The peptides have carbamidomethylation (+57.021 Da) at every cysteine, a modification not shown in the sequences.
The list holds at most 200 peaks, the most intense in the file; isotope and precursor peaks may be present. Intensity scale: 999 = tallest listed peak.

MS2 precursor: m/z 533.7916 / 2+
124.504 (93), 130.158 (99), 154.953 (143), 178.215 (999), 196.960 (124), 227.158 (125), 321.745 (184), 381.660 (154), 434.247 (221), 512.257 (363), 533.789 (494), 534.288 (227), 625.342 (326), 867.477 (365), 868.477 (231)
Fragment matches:
m/z 512.257: y4
m/z 625.342: y5 +I
m/z 867.477: y6 +K[+114.0429]
m/z 434.247: y6 2+
m/z 533.789: precursor 2+
m/z 534.288: precursor 2+ M+1
m/z 868.477: y6 M+1
Top hit: AQK[+114.0429]IAEHR (prob. 90%)
Mods: a diglycine remnant of ubiquitin on K3
Chemical formula: C44H75N17O14
Calculated monoisotopic mass: 1065.5679 Da
Precursor error: +0.7 ppm
Intensity explained: 54%
Bond coverage: 3 of 7
Source protein: Hsc70-interacting protein (ST13, P50502)
Protein positions: 228-235
Species: Homo sapiens
Residues whose order the peaks leave open: A1-Q2, A5-R8

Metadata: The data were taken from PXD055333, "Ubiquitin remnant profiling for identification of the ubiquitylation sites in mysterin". The sample was sourced from Homo sapiens. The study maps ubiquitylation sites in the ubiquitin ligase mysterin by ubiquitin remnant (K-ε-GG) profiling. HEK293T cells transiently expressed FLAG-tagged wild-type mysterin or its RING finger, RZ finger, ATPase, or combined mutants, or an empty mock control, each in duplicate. Sample details: strain: HEK293T; material: cells; genotype: mysterin ATPase mutant (K2426A/K2775A) overexpression; extract: K-ε-GG ubiquitin remnant peptide enrichment. Proteins were subjected to digestion with trypsin. The spectra come from Orbitrap Fusion Lumos, and fragmentation was by HCD.